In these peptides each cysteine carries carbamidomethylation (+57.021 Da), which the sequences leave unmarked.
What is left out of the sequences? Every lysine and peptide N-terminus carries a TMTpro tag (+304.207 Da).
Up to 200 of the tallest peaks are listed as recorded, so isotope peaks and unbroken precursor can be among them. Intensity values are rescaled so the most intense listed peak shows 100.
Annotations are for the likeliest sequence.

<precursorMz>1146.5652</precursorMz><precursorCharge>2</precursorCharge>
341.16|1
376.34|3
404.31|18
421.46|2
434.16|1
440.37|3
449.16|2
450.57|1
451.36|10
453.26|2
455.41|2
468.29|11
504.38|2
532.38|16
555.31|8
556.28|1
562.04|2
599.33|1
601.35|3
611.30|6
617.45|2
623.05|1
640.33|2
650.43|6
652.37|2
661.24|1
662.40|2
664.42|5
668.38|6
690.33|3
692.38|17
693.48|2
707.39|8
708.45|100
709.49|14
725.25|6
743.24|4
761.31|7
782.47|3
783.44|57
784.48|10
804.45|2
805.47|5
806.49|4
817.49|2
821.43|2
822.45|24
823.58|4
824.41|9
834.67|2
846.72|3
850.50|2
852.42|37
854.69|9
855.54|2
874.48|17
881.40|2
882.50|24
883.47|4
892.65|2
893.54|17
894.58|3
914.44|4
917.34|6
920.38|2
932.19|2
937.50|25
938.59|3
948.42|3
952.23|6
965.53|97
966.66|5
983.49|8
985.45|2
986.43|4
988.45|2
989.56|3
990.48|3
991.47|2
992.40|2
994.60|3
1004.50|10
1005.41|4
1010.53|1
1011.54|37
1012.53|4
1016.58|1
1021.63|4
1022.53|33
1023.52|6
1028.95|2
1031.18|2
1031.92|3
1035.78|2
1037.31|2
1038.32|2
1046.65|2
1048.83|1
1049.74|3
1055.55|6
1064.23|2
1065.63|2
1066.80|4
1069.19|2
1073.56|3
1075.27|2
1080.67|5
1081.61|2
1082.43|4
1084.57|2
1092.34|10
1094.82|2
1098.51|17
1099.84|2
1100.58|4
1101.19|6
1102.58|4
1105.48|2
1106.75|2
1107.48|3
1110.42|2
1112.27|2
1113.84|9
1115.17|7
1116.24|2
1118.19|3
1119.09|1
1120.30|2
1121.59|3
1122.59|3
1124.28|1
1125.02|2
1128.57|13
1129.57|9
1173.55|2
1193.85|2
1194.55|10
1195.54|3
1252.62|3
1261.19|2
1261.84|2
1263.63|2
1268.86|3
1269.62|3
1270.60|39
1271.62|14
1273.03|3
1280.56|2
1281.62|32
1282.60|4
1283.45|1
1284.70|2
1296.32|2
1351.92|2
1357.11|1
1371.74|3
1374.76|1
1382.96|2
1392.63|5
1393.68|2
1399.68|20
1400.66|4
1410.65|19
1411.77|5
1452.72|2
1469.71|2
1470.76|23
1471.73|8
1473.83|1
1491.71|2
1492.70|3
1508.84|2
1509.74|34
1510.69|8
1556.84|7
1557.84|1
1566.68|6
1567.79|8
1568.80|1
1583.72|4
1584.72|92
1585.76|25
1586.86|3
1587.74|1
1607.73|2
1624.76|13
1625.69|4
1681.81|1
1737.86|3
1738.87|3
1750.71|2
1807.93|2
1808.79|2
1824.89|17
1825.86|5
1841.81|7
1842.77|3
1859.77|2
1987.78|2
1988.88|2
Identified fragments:
440.37 a1+
451.36 y1+
468.29 b1+
555.31 b2+
556.28 b2+ iso1
611.30 y2+
640.33 a3+
650.43 b3-H2O+
668.38 b3+
708.45 y3+
709.49 y3+ iso1
783.44 b4+
784.48 b4+ iso1
805.47 y4-NH3+
822.45 y4+
823.58 y4+ iso1
882.50 b5+
883.47 b5+ iso1
893.54 y5+
894.58 y5+ iso1
983.49 a6+
1004.50 y6-H2O+
1005.41 y6-H2O+ iso1
1011.54 b6+
1012.53 b6+ iso1
1022.53 y6+
1023.52 y6+ iso1
1098.51 b7+
1194.55 y8+
1195.54 y8+ iso1
1252.62 b9-H2O+
1270.60 b9+
1271.62 b9+ iso1
1281.62 y9+
1282.60 y9+ iso1
1392.63 y10-H2O+
1399.68 b10+
1400.66 b10+ iso1
1410.65 y10+
1411.77 y10+ iso1
1470.76 b11+
1471.73 b11+ iso1
1492.70 y11-NH3+
1509.74 y11+
1510.69 y11+ iso1
1566.68 b12-H2O+
1567.79 b12-NH3+
1568.80 b12-NH3+ iso1
1584.72 b12+
1585.76 b12+ iso1
1607.73 y12-NH3+
1624.76 y12+
1625.69 y12+ iso1
1737.86 y13+
1738.87 y13+ iso1
1824.89 y14+
1825.86 y14+ iso1
1841.81 b14+
1842.77 b14+ iso1
Sequence: YSLDVESGDEANPCK (prob. 99%)
Monoisotopic mass: 2291.1237 Da | Error: -3.4 ppm | Backbone bonds with an ion: 13 of 14 | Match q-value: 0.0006 | Observed mass: 2291.116 Da

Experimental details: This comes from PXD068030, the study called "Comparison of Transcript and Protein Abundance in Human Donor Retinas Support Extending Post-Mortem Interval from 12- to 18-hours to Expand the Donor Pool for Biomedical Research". The biological source of the sample is Homo sapiens. Sample details: material: retina (macular punch inferior to fovea); mixed in multiplex: post-mortem interval 12 h and 18 h, 7 donors; fraction: high pH fraction 21% acetonitrile. Digestion enzyme: trypsin. Instrument: Orbitrap Eclipse; fragmentation: CID. Fragment masses are of low resolution, good to about 0.5 m/z.